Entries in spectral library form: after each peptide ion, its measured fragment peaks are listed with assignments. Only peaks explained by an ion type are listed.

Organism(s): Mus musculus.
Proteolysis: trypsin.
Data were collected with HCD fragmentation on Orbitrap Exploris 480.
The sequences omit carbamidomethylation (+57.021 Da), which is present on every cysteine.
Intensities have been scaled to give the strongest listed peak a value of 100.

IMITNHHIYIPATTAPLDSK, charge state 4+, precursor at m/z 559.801
147.113 : 100 [y1]
129.102 : 75 [y1-H2O]
110.071 : 45 [Imm-H]
136.075 : 42 [Imm-Y]
562.289 : 38 [b9++]
217.136 : 35 [a2]
234.145 : 30 [y2]
130.086 : 29 [y1-NH3]
282.180 : 29 [IPA internal]
618.832 : 26 [b10++]
326.171 : 25 [PLD internal]
1123.570 : 22 [b9]
280.158 : 19 [y5++]
1236.660 : 18 [b10]
349.171 : 17 [y3]
847.421 : 16 [b7]
245.131 : 16 [b2]
879.448 : 15 [b16-NH3++]
630.346 : 15 [y6]
462.256 : 12 [y4]
480.759 : 12 [b8++]
Estimated probability: 99%